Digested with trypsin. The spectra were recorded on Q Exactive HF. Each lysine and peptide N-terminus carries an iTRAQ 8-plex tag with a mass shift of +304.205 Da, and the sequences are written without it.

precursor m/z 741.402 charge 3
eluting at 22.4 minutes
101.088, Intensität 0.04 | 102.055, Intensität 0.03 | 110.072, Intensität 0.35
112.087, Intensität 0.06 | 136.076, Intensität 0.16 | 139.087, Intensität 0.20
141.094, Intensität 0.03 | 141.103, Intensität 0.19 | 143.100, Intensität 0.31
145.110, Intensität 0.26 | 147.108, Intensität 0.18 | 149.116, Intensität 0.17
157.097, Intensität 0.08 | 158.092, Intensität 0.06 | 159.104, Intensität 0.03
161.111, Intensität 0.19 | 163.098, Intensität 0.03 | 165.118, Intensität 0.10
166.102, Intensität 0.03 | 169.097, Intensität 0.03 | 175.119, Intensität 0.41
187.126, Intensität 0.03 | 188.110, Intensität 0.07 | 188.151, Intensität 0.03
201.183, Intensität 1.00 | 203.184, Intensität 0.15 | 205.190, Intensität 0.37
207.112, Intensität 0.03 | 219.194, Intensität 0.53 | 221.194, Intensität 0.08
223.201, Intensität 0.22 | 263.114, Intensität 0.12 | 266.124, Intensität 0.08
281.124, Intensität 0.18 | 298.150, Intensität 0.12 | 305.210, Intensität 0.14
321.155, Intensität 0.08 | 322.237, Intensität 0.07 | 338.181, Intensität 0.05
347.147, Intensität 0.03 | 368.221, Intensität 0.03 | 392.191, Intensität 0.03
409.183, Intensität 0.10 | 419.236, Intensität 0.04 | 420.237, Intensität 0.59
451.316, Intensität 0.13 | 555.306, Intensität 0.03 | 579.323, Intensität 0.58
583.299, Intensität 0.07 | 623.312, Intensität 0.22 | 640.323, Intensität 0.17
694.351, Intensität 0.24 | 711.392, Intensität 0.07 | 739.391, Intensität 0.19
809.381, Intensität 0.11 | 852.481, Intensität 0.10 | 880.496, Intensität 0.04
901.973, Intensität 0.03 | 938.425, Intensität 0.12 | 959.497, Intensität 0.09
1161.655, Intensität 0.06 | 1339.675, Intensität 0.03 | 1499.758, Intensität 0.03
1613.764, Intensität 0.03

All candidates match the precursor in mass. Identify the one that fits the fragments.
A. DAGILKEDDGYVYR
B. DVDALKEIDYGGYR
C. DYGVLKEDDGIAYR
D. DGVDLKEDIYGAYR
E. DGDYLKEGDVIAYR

C, DYGVLKEDDGIAYR. b and y ions matched to peaks: 4 for A, 4 for B, 12 for C, 4 for D and 4 for E.

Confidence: 99%
Explained peaks: 420.237 -> b1; 579.323 -> y5; 175.119 -> y1; 694.351 -> y6; 739.391 -> b4; 640.323 -> b3; 136.076 -> Y immonium; 305.210 -> intact tag; 938.425 -> y8; 809.381 -> y7; 852.481 -> b5; 321.155 -> y2-NH3; 711.392 -> a4; 583.299 -> b2; 158.092 -> y1-NH3; 112.087 -> R-NH3 immonium; 338.181 -> y2; 555.306 -> a2; 901.973 -> y13²⁺; 102.055 -> E immonium; 392.191 -> y3-NH3